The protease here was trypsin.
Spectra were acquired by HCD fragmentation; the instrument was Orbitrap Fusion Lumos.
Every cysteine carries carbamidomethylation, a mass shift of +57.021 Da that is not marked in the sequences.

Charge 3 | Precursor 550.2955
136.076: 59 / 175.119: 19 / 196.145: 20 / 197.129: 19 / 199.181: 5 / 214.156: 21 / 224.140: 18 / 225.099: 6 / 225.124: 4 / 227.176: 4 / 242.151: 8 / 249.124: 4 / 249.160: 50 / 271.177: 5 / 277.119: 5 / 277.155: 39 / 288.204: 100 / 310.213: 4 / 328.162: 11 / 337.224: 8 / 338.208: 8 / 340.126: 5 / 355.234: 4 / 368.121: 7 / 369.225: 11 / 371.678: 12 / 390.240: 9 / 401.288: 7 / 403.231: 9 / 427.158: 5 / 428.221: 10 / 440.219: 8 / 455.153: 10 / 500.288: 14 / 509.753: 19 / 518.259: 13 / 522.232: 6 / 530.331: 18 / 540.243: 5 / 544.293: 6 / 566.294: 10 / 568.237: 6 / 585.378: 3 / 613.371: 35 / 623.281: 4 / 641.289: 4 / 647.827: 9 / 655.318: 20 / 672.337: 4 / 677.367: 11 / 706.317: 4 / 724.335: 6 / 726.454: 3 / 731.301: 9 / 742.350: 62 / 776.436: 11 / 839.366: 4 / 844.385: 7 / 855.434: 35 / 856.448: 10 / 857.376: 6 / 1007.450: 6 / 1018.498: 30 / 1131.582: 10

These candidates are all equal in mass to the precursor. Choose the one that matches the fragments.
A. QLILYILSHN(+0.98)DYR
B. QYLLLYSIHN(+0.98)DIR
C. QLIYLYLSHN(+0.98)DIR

Answer: C
The b and y ion matches total 7 for A, 12 for B and 17 for C.

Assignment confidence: 0.99
Matched peaks:
- 288.20: y2
- 742.35: y6
- 136.08: imm Y
- 249.16: int. IY-CO
- 277.16: int. IY
- 613.37: b5-H2O
- 855.43: y7
- 1018.50: y8
- 214.16: a2
- 655.32: y5
- 175.12: y1
- 509.75: y8(2+)
- 224.14: b2-H2O
- 500.29: b4-H2O
- 518.26: y4
- 371.68: y6(2+)
- 328.16: y5(2+)
- 776.44: b6-H2O
- 1131.58: y9
- 566.29: y9(2+)
- 455.15: int. SHN(+0.98)D
- 428.22: y7(2+)
- 390.24: int. LIY
- 403.23: y3
- 647.83: y10(2+)
- 440.22: int. YLY
- 337.22: b3-H2O
- 242.15: b2
- 338.21: b3-NH3
- 368.12: int. HN(+0.98)D
- 544.29: parent-H2O(3+)
- 724.34: y6-H2O
- 225.10: int. SH
- 340.13: int. SHN(+0.98)
- 199.18: int. LI-CO
- 271.18: y2-NH3
- 225.12: b2-NH3
- 672.34: b11-H2O(2+)
- 355.23: b3
- 227.18: int. LI